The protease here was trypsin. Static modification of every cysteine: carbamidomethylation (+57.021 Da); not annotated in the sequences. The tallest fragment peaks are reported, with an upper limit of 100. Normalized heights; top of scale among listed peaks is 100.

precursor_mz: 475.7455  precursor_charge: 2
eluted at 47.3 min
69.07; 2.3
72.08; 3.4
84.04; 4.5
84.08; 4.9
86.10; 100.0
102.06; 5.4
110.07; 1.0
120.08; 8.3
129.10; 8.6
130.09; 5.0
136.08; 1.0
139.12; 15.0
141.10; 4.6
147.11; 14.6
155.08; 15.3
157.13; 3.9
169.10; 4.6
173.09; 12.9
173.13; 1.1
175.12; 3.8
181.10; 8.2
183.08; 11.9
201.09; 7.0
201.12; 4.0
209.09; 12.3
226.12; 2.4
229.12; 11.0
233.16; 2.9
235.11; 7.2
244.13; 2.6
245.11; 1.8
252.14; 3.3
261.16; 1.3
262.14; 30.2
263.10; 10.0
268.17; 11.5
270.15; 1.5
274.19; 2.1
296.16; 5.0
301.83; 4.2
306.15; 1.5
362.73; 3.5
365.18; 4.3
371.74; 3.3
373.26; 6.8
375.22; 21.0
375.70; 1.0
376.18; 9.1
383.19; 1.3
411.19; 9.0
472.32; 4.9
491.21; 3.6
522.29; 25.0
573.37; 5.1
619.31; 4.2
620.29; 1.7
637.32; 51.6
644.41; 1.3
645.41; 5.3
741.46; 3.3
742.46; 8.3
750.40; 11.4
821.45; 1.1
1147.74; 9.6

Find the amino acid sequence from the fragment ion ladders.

Neutral mass 949.476 Da (precursor m/z 475.7455, 2+).

y series, read from the C-terminus, starting from water plus a proton (19.018):
y1 147.11: +128.09 = K
y2 262.14: +115.03 = D
y3 375.22: +113.08 = L/I
y4 522.29: +147.07 = F
y5 637.32: +115.03 = D
y6 750.40: +113.08 = L/I
y7 821.45: +71.05 = A
The whole peptide (MH+) lies 129.03 above the last y ion, matching E

For the matched peptide, EAIDFLDK, the calculated mass is 949.476 Da. Caveat: nothing in these steps tells L from I.

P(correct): 0.99
Assigned peaks: 84.04 is imm. E-18, 84.08 is imm. K-17, 86.10 is imm. L/I, 102.06 is a1, 120.08 is imm. F, 129.10 is y1-18, 130.09 is y1-17, 147.11 is y1, 173.09 is a2, 183.08 is b2-18, 201.09 is b2, 201.12 is internal ID-28, 229.12 is internal ID, 233.16 is internal FL-28, 235.11 is internal DF-28, 244.13 is y2-18, 245.11 is y2-17, 261.16 is internal FL, 262.14 is y2, 263.10 is internal DF, 296.16 is b3-18, 375.22 is y3, 375.70 is y6(2+), 376.18 is internal IDF, 411.19 is b4-18, 491.21 is internal DFLD, 522.29 is y4, 619.31 is y5-18, 620.29 is y5-17, 637.32 is y5, 750.40 is y6, 821.45 is y7